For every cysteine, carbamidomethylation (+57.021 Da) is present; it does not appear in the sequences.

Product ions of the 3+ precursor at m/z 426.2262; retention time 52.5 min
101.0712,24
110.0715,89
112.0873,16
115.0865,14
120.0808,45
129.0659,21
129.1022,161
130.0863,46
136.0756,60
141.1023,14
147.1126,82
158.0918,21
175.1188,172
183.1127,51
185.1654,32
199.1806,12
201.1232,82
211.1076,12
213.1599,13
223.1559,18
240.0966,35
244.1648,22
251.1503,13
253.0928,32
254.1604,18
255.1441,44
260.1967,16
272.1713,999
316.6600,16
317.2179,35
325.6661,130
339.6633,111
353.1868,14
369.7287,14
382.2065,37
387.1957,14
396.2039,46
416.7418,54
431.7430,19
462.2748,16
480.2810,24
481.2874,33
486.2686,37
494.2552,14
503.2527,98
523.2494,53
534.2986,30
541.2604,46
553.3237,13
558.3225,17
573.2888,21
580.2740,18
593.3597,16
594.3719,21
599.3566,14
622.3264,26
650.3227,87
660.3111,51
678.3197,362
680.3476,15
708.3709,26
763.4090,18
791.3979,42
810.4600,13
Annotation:
y1: 175.1188
y2: 272.1713
y3: 387.1957
y4: 486.2686
b5: 541.2604
b6: 678.3197
b6(2+): 339.6633
b7: 791.3979
b7(2+): 396.2039
b9(2+): 503.2527
y1-NH3: 158.0918
y2-H2O: 254.1604
y2-NH3: 255.1441
b5-H2O: 523.2494
b6-H2O: 660.3111
a6: 650.3227
a7: 763.4090
internal-IV-CO: 185.1654
internal-IV: 213.1599
internal-HI-CO: 223.1559
internal-HI: 251.1503
internal-DH: 253.0928
imm. Q: 101.0712
imm. H: 110.0715
imm. R-NH3: 112.0873
Call: [-17.0265]-QSVKDHIVDPR - 99%
Modifications: cyclisation to pyroglutamate on the N-terminus; Elemental formula: C55H89N17O18; Intensity explained: 65%; Bonds covered: 6 of 10; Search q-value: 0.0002; Source protein: Neurofascin (Nfasc, Q810U3); Location: 46-56

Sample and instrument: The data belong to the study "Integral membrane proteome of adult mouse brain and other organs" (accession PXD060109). Sample source (organism): Mus musculus. Sample details: genotype: wild type; material: forebrain; extract: integral membrane fraction (carbonate-extracted); time: adult. The enzyme used for digestion was trypsin.